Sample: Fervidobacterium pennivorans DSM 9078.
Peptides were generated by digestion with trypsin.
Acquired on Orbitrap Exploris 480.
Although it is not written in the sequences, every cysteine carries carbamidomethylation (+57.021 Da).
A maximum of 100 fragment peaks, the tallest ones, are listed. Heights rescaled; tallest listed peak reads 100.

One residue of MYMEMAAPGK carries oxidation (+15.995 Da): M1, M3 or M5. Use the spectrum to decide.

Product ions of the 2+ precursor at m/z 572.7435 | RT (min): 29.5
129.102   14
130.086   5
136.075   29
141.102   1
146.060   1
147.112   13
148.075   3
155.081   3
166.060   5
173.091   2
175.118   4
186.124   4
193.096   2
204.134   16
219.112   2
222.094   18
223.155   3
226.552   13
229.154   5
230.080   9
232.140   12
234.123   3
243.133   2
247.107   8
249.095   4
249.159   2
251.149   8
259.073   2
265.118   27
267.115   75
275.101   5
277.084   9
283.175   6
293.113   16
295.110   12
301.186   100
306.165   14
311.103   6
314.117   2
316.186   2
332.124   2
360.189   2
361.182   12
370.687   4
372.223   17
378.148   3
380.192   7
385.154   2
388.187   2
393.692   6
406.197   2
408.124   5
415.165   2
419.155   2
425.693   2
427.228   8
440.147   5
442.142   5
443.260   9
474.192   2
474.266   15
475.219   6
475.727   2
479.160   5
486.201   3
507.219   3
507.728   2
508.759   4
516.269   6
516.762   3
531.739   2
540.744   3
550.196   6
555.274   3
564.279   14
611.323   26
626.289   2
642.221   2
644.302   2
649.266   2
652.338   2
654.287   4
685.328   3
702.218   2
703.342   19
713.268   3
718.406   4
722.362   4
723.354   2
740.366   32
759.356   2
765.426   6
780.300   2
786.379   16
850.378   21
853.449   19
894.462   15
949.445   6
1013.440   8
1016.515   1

Take b2 at 295.110, y8 at 850.378 and y9 at 1013.440: this evidence fits M3 and not M1. Fits M3, not M5: b3 at 442.142 and y7 at 703.342. It sits on M3: MYM(ox)EMAAPGK.

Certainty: 99%
Interpreted peaks: y1 at 147.112 | y2 at 204.134 | y3 at 301.186 | y4 at 372.223 | y5 at 443.260 | y7 at 703.342 | y8 at 850.378 | y8(2+) at 425.693 | y9 at 1013.440 | y9(2+) at 507.219 | b2 at 295.110 | b3 at 442.142 | y1-H2O at 129.102 | y1-NH3 at 130.086 | y2-H2O at 186.124 | y3-H2O at 283.175 | y7-H2O at 685.328 | y8-CH4SO at 786.379 | y8-CH4SO(2+) at 393.692 | y9-CH4SO at 949.445 | b3-CH4SO at 378.148 | b7-CH4SO at 780.300 | a2 at 267.115 | p-CH4SO(2+) at 540.744 | int. PG at 155.081 | int. M(ox)E-H2O at 259.073 | int. M(ox)E at 277.084 | int. YM(ox) at 311.103 | int. EMA-H2O at 314.117 | int. EMA at 332.124 | int. M(ox)EM at 408.124 | int. YM(ox)E at 440.147 | int. M(ox)EMA at 479.160 | imm. Y at 136.075